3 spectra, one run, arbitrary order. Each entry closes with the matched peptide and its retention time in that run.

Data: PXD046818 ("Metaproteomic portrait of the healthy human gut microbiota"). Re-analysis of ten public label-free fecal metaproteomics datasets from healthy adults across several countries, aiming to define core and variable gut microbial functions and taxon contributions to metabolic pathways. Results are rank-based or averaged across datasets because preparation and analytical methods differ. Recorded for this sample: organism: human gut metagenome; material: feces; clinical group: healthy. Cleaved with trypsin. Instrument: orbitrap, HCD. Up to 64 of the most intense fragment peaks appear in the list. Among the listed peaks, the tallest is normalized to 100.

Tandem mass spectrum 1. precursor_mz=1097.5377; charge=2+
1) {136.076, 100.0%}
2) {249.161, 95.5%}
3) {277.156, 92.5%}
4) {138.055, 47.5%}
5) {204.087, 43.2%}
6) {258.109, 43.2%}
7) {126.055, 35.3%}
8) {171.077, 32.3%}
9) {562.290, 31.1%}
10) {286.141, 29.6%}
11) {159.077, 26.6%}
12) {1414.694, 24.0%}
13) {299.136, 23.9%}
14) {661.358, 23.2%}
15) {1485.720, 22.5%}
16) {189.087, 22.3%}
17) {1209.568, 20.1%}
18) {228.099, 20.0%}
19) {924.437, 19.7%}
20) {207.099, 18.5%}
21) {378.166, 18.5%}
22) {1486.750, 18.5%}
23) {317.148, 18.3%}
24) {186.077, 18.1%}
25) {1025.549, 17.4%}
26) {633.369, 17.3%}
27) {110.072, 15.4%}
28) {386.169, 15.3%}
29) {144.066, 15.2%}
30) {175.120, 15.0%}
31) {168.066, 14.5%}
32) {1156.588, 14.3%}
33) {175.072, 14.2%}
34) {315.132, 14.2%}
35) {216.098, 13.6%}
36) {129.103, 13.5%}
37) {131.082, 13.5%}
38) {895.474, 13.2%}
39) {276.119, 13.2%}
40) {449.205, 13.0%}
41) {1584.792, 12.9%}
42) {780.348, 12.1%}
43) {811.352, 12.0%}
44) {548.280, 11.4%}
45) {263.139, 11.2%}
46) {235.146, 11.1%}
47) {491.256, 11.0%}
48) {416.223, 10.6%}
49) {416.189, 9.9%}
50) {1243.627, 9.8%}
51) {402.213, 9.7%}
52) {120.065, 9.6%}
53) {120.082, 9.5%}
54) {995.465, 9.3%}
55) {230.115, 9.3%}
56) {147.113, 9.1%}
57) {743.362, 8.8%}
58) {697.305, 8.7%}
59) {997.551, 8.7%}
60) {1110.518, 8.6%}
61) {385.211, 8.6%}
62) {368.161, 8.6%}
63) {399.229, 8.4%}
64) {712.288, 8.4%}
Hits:
- IYVDAVINHMSGNAVSAGTSST [90%]
Labelled peaks:
1) {136.076, 100.0%} Imm-Y
2) {249.161, 95.5%} a2
3) {277.156, 92.5%} b2
4) {138.055, 47.5%} n/a
5) {204.087, 43.2%} n/a
6) {258.109, 43.2%} n/a
7) {126.055, 35.3%} n/a
8) {171.077, 32.3%} n/a
9) {562.290, 31.1%} b5
10) {286.141, 29.6%} internal VDA
11) {159.077, 26.6%} internal SA
12) {1414.694, 24.0%} b13
13) {299.136, 23.9%} n/a
14) {661.358, 23.2%} b6
15) {1485.720, 22.5%} b14
16) {189.087, 22.3%} y2-H2O
17) {1209.568, 20.1%} n/a
18) {228.099, 20.0%} n/a
19) {924.437, 19.7%} n/a
20) {207.099, 18.5%} y2
21) {378.166, 18.5%} internal YVD
22) {1486.750, 18.5%} n/a
23) {317.148, 18.3%} internal SAGT
24) {186.077, 18.1%} n/a
25) {1025.549, 17.4%} b9
26) {633.369, 17.3%} n/a
27) {110.072, 15.4%} Imm-H
28) {386.169, 15.3%} n/a
29) {144.066, 15.2%} n/a
30) {175.120, 15.0%} n/a
31) {168.066, 14.5%} n/a
32) {1156.588, 14.3%} b10
33) {175.072, 14.2%} internal SS
34) {315.132, 14.2%} n/a
35) {216.098, 13.6%} internal SAG
36) {129.103, 13.5%} n/a
37) {131.082, 13.5%} internal SA-CO
38) {895.474, 13.2%} n/a
39) {276.119, 13.2%} y3-H2O
40) {449.205, 13.0%} internal YVDA
41) {1584.792, 12.9%} b15
42) {780.348, 12.1%} n/a
43) {811.352, 12.0%} n/a
44) {548.280, 11.4%} n/a
45) {263.139, 11.2%} internal YV
46) {235.146, 11.1%} internal YV-CO
47) {491.256, 11.0%} b4
48) {416.223, 10.6%} n/a
49) {416.189, 9.9%} n/a
50) {1243.627, 9.8%} b11
51) {402.213, 9.7%} n/a
52) {120.065, 9.6%} y1
53) {120.082, 9.5%} n/a
54) {995.465, 9.3%} n/a
55) {230.115, 9.3%} internal AGT
56) {147.113, 9.1%} n/a
57) {743.362, 8.8%} b14++
58) {697.305, 8.7%} n/a
59) {997.551, 8.7%} a9
60) {1110.518, 8.6%} n/a
61) {385.211, 8.6%} internal VDAV
62) {368.161, 8.6%} n/a
63) {399.229, 8.4%} internal DAVI
64) {712.288, 8.4%} n/a
Retention time: 209.9 min

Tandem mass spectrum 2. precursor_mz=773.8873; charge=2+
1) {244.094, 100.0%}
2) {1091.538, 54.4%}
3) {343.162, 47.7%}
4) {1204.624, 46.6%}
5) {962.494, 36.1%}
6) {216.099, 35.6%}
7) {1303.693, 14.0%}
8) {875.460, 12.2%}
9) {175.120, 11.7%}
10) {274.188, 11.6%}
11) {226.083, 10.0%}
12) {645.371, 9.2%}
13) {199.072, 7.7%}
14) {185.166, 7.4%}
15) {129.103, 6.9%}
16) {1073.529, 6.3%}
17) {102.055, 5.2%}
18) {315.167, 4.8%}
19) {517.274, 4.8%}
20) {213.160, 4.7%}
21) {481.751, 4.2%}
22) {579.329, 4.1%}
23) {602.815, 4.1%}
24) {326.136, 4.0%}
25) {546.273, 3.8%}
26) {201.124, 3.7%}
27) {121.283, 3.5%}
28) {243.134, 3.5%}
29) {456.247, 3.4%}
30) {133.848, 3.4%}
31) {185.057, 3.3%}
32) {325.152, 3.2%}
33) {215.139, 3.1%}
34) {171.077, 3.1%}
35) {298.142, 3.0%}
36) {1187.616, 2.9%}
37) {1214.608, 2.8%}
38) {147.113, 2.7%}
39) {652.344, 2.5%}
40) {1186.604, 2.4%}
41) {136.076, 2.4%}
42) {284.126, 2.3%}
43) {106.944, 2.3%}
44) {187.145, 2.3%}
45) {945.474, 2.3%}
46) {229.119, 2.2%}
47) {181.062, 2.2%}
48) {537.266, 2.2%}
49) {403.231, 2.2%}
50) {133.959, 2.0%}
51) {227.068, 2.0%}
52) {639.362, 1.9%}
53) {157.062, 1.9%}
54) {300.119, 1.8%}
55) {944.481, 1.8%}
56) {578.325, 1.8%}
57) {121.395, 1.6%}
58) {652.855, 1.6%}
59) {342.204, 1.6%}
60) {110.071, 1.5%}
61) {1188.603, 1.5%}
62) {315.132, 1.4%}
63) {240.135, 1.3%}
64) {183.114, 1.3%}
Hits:
- NEVIESTEKNEVR [99%]
Labelled peaks:
1) {244.094, 100.0%} b2
2) {1091.538, 54.4%} y9
3) {343.162, 47.7%} b3
4) {1204.624, 46.6%} y10
5) {962.494, 36.1%} y8
6) {216.099, 35.6%} a2
7) {1303.693, 14.0%} y11
8) {875.460, 12.2%} y7
9) {175.120, 11.7%} y1
10) {274.188, 11.6%} y2
11) {226.083, 10.0%} b2-H2O
12) {645.371, 9.2%} y5
13) {199.072, 7.7%} n/a
14) {185.166, 7.4%} internal VI-CO
15) {129.103, 6.9%} n/a
16) {1073.529, 6.3%} y9-H2O
17) {102.055, 5.2%} Imm-E
18) {315.167, 4.8%} a3
19) {517.274, 4.8%} y4
20) {213.160, 4.7%} internal VI
21) {481.751, 4.2%} y8++
22) {579.329, 4.1%} n/a
23) {602.815, 4.1%} y10++
24) {326.136, 4.0%} b3-NH3
25) {546.273, 3.8%} y9++
26) {201.124, 3.7%} internal EV-CO
27) {121.283, 3.5%} n/a
28) {243.134, 3.5%} internal IE
29) {456.247, 3.4%} b4
30) {133.848, 3.4%} n/a
31) {185.057, 3.3%} n/a
32) {325.152, 3.2%} b3-H2O
33) {215.139, 3.1%} internal IE-CO
34) {171.077, 3.1%} n/a
35) {298.142, 3.0%} n/a
36) {1187.616, 2.9%} y10-H2O isotope
37) {1214.608, 2.8%} n/a
38) {147.113, 2.7%} n/a
39) {652.344, 2.5%} y11++
40) {1186.604, 2.4%} y10-H2O
41) {136.076, 2.4%} n/a
42) {284.126, 2.3%} n/a
43) {106.944, 2.3%} n/a
44) {187.145, 2.3%} n/a
45) {945.474, 2.3%} y8-NH3
46) {229.119, 2.2%} internal EV
47) {181.062, 2.2%} n/a
48) {537.266, 2.2%} y9-H2O++
49) {403.231, 2.2%} y3
50) {133.959, 2.0%} n/a
51) {227.068, 2.0%} b2-NH3
52) {639.362, 1.9%} n/a
53) {157.062, 1.9%} n/a
54) {300.119, 1.8%} n/a
55) {944.481, 1.8%} y8-H2O
56) {578.325, 1.8%} n/a
57) {121.395, 1.6%} n/a
58) {652.855, 1.6%} n/a
59) {342.204, 1.6%} internal EVI
60) {110.071, 1.5%} n/a
61) {1188.603, 1.5%} n/a
62) {315.132, 1.4%} n/a
63) {240.135, 1.3%} n/a
64) {183.114, 1.3%} n/a
Retention time: 91.2 min

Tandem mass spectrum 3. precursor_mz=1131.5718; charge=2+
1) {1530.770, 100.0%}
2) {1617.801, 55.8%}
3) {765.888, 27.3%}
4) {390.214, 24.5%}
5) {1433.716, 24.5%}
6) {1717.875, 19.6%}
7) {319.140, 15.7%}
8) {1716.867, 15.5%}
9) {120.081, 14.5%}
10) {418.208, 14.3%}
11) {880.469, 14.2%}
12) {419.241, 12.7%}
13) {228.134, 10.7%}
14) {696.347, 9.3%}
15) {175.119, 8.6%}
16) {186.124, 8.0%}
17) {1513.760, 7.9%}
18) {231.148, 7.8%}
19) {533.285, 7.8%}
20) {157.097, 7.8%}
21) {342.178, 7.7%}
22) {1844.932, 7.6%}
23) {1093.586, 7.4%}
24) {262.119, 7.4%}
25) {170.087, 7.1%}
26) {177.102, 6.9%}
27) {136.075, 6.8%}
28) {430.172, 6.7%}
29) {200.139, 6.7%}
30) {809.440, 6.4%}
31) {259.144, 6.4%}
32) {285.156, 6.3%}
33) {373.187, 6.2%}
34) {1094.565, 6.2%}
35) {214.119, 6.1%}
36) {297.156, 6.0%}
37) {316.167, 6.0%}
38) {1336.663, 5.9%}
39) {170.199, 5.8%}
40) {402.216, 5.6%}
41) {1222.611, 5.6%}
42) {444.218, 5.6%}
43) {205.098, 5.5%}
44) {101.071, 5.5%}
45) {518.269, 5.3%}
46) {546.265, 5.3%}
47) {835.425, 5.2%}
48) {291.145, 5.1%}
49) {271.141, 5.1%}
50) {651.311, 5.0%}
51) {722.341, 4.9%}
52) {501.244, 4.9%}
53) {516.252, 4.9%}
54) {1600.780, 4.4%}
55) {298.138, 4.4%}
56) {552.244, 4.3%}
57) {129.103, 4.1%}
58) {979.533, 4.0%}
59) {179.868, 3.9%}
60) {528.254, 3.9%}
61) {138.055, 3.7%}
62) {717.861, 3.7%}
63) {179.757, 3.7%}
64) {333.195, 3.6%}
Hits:
- GFGGVQVSPPNENVAIYNPFR [99%]
Labelled peaks:
1) {1530.770, 100.0%} y13
2) {1617.801, 55.8%} y14
3) {765.888, 27.3%} y13++
4) {390.214, 24.5%} a5
5) {1433.716, 24.5%} y12
6) {1717.875, 19.6%} y15 isotope
7) {319.140, 15.7%} b4
8) {1716.867, 15.5%} y15
9) {120.081, 14.5%} Imm-F
10) {418.208, 14.3%} b5
11) {880.469, 14.2%} y7
12) {419.241, 12.7%} y3
13) {228.134, 10.7%} internal VQ
14) {696.347, 9.3%} y5
15) {175.119, 8.6%} y1
16) {186.124, 8.0%} internal NV-CO
17) {1513.760, 7.9%} y13-NH3
18) {231.148, 7.8%} n/a
19) {533.285, 7.8%} y4
20) {157.097, 7.8%} internal GV
21) {342.178, 7.7%} internal GGVQ
22) {1844.932, 7.6%} y16
23) {1093.586, 7.4%} y9
24) {262.119, 7.4%} b3
25) {170.087, 7.1%} n/a
26) {177.102, 6.9%} a2
27) {136.075, 6.8%} Imm-Y
28) {430.172, 6.7%} n/a
29) {200.139, 6.7%} internal VQ-CO
30) {809.440, 6.4%} y6
31) {259.144, 6.4%} n/a
32) {285.156, 6.3%} internal GVQ
33) {373.187, 6.2%} n/a
34) {1094.565, 6.2%} n/a
35) {214.119, 6.1%} internal NV
36) {297.156, 6.0%} n/a
37) {316.167, 6.0%} n/a
38) {1336.663, 5.9%} y11
39) {170.199, 5.8%} n/a
40) {402.216, 5.6%} y3-NH3
41) {1222.611, 5.6%} y10
42) {444.218, 5.6%} n/a
43) {205.098, 5.5%} b2
44) {101.071, 5.5%} Imm-Q
45) {518.269, 5.3%} a6
46) {546.265, 5.3%} b6
47) {835.425, 5.2%} n/a
48) {291.145, 5.1%} a4
49) {271.141, 5.1%} n/a
50) {651.311, 5.0%} internal PPNENV
51) {722.341, 4.9%} n/a
52) {501.244, 4.9%} n/a
53) {516.252, 4.9%} y4-NH3
54) {1600.780, 4.4%} y14-NH3
55) {298.138, 4.4%} n/a
56) {552.244, 4.3%} internal PPNEN
57) {129.103, 4.1%} internal GV-CO
58) {979.533, 4.0%} y8
59) {179.868, 3.9%} n/a
60) {528.254, 3.9%} b6-H2O
61) {138.055, 3.7%} n/a
62) {717.861, 3.7%} n/a
63) {179.757, 3.7%} n/a
64) {333.195, 3.6%} n/a
Retention time: 248.3 min